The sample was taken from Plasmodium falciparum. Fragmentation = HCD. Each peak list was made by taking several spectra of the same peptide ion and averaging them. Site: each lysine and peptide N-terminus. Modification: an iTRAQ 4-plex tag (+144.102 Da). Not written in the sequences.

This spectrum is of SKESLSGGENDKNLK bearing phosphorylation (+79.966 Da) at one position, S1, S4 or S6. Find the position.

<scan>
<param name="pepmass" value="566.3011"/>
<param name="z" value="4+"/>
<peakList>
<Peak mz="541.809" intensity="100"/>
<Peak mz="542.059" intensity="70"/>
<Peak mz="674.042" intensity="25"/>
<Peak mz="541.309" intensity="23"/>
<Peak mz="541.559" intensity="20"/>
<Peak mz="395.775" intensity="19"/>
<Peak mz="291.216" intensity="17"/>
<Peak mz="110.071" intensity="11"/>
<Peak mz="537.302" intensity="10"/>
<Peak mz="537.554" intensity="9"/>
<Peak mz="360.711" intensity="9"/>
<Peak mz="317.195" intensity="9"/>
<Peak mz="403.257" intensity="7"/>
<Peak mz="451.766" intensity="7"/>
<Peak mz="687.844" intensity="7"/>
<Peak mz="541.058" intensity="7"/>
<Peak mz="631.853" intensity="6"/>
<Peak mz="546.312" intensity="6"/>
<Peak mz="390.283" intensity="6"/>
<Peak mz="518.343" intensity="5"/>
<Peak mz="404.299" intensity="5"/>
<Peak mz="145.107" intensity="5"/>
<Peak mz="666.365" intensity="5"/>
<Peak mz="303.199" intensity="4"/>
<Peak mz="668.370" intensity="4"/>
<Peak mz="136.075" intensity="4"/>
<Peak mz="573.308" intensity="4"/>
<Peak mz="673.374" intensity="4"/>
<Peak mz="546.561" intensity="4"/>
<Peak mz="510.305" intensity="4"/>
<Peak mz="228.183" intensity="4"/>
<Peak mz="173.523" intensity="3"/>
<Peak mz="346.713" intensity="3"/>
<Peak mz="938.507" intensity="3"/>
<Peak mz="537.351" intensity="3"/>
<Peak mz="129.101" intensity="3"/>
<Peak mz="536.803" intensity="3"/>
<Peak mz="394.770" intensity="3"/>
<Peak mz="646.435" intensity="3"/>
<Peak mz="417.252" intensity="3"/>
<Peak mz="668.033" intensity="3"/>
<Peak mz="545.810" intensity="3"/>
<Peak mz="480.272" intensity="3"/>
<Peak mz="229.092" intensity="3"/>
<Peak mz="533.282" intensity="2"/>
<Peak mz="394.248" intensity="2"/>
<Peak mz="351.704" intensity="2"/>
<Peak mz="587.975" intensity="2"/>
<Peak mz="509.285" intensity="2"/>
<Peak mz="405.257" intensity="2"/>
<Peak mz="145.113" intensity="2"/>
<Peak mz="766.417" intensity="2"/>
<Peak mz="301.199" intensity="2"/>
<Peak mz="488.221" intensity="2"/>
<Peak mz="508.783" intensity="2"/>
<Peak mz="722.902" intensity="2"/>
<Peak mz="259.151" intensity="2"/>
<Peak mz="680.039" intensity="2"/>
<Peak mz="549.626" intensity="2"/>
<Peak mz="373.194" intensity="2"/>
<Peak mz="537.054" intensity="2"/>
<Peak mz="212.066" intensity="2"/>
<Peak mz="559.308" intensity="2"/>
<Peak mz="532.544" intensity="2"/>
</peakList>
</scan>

The observation of b4++ at 360.711 and b5++ at 417.252 is consistent with S6 and inconsistent with S4. b3++ at 317.195, b4++ at 360.711 and b5++ at 417.252 will fit S6 but will not fit S1. The position is S6, as in SKESLS[Phospho]GGENDKNLK.

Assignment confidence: 0.98
Marked peaks:
cleaved tag 145.107
y1+ 291.216
b3++ 317.195
b4-H2O++ 351.704
b4++ 360.711
y4++ 395.775
y2+ 404.299
b5++ 417.252
b6-H3PO4++ 451.766
b7-H3PO4++ 480.272
b8-H3PO4++ 508.783
b8-H3PO4++ isotope 509.285
y6++ 510.305
y3+ 518.343
precursor-H3PO4++++ 541.809
precursor-H3PO4++++ isotope 542.059
b9-H3PO4++ 573.308
y9++ 631.853
y10-H3PO4++ 666.365
b11-H3PO4++ 687.844
y11-H3PO4++ 722.902
y12-H3PO4++ 766.417